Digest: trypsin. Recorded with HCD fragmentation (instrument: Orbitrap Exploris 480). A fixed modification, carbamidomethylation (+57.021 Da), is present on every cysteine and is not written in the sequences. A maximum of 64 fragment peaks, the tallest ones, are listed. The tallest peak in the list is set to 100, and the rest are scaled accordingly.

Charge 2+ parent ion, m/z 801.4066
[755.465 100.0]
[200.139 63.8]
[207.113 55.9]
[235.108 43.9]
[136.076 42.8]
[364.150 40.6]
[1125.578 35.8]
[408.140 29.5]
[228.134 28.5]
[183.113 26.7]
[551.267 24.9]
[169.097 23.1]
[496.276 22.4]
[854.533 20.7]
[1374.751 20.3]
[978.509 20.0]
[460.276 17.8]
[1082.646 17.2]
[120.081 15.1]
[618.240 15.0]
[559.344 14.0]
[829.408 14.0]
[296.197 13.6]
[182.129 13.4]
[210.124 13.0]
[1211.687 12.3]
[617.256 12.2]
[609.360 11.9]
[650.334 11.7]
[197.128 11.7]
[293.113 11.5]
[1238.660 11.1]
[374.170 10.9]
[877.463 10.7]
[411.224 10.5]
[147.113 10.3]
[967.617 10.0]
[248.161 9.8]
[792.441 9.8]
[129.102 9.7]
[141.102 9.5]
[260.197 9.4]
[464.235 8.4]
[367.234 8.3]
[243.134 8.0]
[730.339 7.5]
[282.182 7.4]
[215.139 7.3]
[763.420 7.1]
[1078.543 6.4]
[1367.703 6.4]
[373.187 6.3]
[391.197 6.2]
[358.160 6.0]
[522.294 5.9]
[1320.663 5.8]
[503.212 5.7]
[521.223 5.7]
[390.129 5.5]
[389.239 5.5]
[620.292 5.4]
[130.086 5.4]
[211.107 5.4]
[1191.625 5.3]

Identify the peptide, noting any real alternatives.
SFEIFTNLVSSETK
Estimated probability: 0.99
Competing matches: none in contention

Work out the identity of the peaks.
207.11 a2 | 235.11 b2 | 364.15 b3 | 1125.58 y10 | 551.27 y5 | 978.51 y9 | 120.08 Imm-F | 650.33 y6 | 1238.66 y11 | 877.46 y8 | 147.11 y1 | 248.16 y2 | 129.10 y1-18 | 464.24 y4 | 763.42 y7 | 1367.70 y12 | 130.09 y1-17
Looks chimeric with: QVYEDLVPVVAELK, charge 2, m/z 801.44; its peaks: 228.13 b2 | 260.20 y2 | 389.24 y3 | 391.20 b3 | 460.28 y4 | 559.34 y5 | 755.47 y7 | 854.53 y8 | 967.62 y9 | 1082.65 y10 | 1211.69 y11 | 1374.75 y12